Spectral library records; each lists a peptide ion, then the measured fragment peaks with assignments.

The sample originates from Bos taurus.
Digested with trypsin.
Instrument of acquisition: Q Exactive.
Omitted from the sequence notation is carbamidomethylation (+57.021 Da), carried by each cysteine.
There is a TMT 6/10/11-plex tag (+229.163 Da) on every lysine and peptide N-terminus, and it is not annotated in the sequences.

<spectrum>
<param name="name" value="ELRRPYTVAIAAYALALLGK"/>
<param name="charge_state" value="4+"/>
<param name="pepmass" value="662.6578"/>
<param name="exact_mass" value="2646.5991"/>
<msms>
  <p mz="101.072" intensity="6.2"/>
  <p mz="110.072" intensity="7.8"/>
  <p mz="119.049" intensity="4.9"/>
  <p mz="120.081" intensity="22.4"/>
  <p mz="136.076" intensity="68.3" assignment="Y immonium"/>
  <p mz="157.134" intensity="7.2" assignment="int(AI-CO)"/>
  <p mz="159.092" intensity="4.4"/>
  <p mz="175.119" intensity="2.6"/>
  <p mz="185.129" intensity="7.8" assignment="int(AI)"/>
  <p mz="199.180" intensity="4.5"/>
  <p mz="216.099" intensity="2.9"/>
  <p mz="230.170" intensity="27.9" assignment="whole tag"/>
  <p mz="235.108" intensity="2.5" assignment="int(AY)"/>
  <p mz="242.149" intensity="2.5"/>
  <p mz="248.181" intensity="5.0"/>
  <p mz="341.709" intensity="7.1"/>
  <p mz="350.714" intensity="4.6"/>
  <p mz="376.276" intensity="25.5" assignment="y1"/>
  <p mz="398.250" intensity="3.4"/>
  <p mz="432.296" intensity="4.5"/>
  <p mz="433.298" intensity="100.0" assignment="y2"/>
  <p mz="460.222" intensity="3.6"/>
  <p mz="473.331" intensity="5.9"/>
  <p mz="476.957" intensity="3.1" assignment="b10+++"/>
  <p mz="477.330" intensity="4.6"/>
  <p mz="500.303" intensity="7.5"/>
  <p mz="500.637" intensity="10.7" assignment="b11+++"/>
  <p mz="524.315" intensity="13.9" assignment="b12+++"/>
  <p mz="546.382" intensity="46.1" assignment="y3"/>
  <p mz="564.356" intensity="11.6"/>
  <p mz="569.334" intensity="2.8"/>
  <p mz="578.668" intensity="7.8" assignment="b13+++"/>
  <p mz="599.372" intensity="6.0"/>
  <p mz="602.348" intensity="12.7" assignment="b14+++"/>
  <p mz="612.420" intensity="2.8"/>
  <p mz="640.040" intensity="3.1" assignment="b15+++"/>
  <p mz="658.382" intensity="5.0"/>
  <p mz="659.469" intensity="17.0" assignment="y4"/>
  <p mz="682.409" intensity="5.0"/>
  <p mz="700.419" intensity="11.7"/>
  <p mz="711.427" intensity="6.7"/>
  <p mz="714.932" intensity="6.2" assignment="b10++"/>
  <p mz="730.507" intensity="11.0" assignment="y5"/>
  <p mz="736.451" intensity="5.8"/>
  <p mz="741.933" intensity="4.2" assignment="b11-NH3++"/>
  <p mz="750.451" intensity="20.3" assignment="b11++"/>
  <p mz="771.970" intensity="10.5"/>
  <p mz="777.456" intensity="6.8" assignment="b12-NH3++"/>
  <p mz="785.476" intensity="4.7"/>
  <p mz="785.968" intensity="45.2" assignment="b12++"/>
  <p mz="813.496" intensity="5.4"/>
  <p mz="853.501" intensity="13.4"/>
  <p mz="858.990" intensity="4.3" assignment="b13-NH3++"/>
  <p mz="866.995" intensity="2.7"/>
  <p mz="867.499" intensity="29.4" assignment="b13++"/>
  <p mz="889.020" intensity="16.6"/>
  <p mz="894.499" intensity="3.5" assignment="b14-NH3++"/>
  <p mz="902.518" intensity="2.9"/>
  <p mz="903.019" intensity="52.8" assignment="b14++"/>
  <p mz="945.554" intensity="5.0"/>
  <p mz="959.560" intensity="17.9" assignment="b15++"/>
  <p mz="981.085" intensity="7.4"/>
  <p mz="995.080" intensity="16.1" assignment="b16++"/>
  <p mz="1051.611" intensity="2.9"/>
</msms>
</spectrum>
How sure: near certain

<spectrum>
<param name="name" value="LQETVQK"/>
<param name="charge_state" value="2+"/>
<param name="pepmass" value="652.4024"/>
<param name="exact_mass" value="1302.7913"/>
<msms>
  <p mz="101.071" intensity="3.0" assignment="Q immonium"/>
  <p mz="102.055" intensity="4.2" assignment="E immonium"/>
  <p mz="104.053" intensity="5.9"/>
  <p mz="110.072" intensity="17.7"/>
  <p mz="114.128" intensity="4.3"/>
  <p mz="116.017" intensity="2.9"/>
  <p mz="133.043" intensity="11.9"/>
  <p mz="133.060" intensity="4.2"/>
  <p mz="136.076" intensity="10.7"/>
  <p mz="158.092" intensity="2.8"/>
  <p mz="173.150" intensity="6.3"/>
  <p mz="175.119" intensity="14.2"/>
  <p mz="175.156" intensity="4.7"/>
  <p mz="176.159" intensity="5.6"/>
  <p mz="178.065" intensity="4.1"/>
  <p mz="186.153" intensity="5.2"/>
  <p mz="188.159" intensity="7.8"/>
  <p mz="229.167" intensity="3.8"/>
  <p mz="230.170" intensity="100.0" assignment="whole tag"/>
  <p mz="248.180" intensity="30.8"/>
  <p mz="309.121" intensity="2.6"/>
  <p mz="315.259" intensity="11.8" assignment="a1"/>
  <p mz="327.131" intensity="2.5"/>
  <p mz="331.218" intensity="6.1"/>
  <p mz="343.254" intensity="17.4" assignment="b1"/>
  <p mz="359.212" intensity="9.0"/>
  <p mz="376.275" intensity="40.3" assignment="y1"/>
  <p mz="438.159" intensity="2.8"/>
  <p mz="447.313" intensity="10.8"/>
  <p mz="460.260" intensity="7.9"/>
  <p mz="471.312" intensity="10.4" assignment="b2"/>
  <p mz="477.325" intensity="3.9"/>
  <p mz="487.307" intensity="6.1" assignment="y2-NH3"/>
  <p mz="504.333" intensity="11.8" assignment="y2"/>
  <p mz="505.318" intensity="16.3"/>
  <p mz="560.398" intensity="4.0"/>
  <p mz="572.360" intensity="4.0" assignment="a3"/>
  <p mz="590.356" intensity="2.5"/>
  <p mz="600.354" intensity="9.9" assignment="b3"/>
  <p mz="603.403" intensity="5.9" assignment="y3"/>
  <p mz="623.322" intensity="4.6"/>
  <p mz="630.401" intensity="2.9"/>
  <p mz="643.401" intensity="2.8" assignment="prec-H2O++"/>
  <p mz="643.892" intensity="5.3" assignment="prec-NH3++"/>
  <p mz="665.349" intensity="12.2"/>
  <p mz="680.342" intensity="4.2"/>
  <p mz="701.402" intensity="9.1" assignment="b4"/>
  <p mz="704.452" intensity="8.0" assignment="y4"/>
  <p mz="720.428" intensity="4.3"/>
  <p mz="776.396" intensity="2.5"/>
  <p mz="795.373" intensity="18.4"/>
  <p mz="800.472" intensity="6.7" assignment="b5"/>
  <p mz="810.382" intensity="6.9"/>
  <p mz="825.377" intensity="5.7"/>
  <p mz="833.494" intensity="6.8" assignment="y5"/>
  <p mz="928.532" intensity="4.9" assignment="b6"/>
  <p mz="940.404" intensity="3.1"/>
  <p mz="944.544" intensity="3.2"/>
  <p mz="946.552" intensity="3.5"/>
  <p mz="961.551" intensity="8.7" assignment="y6"/>
  <p mz="1074.635" intensity="4.9"/>
  <p mz="1129.677" intensity="2.7"/>
  <p mz="1145.671" intensity="9.4"/>
  <p mz="1146.672" intensity="21.8"/>
</msms>
</spectrum>
How sure: near certain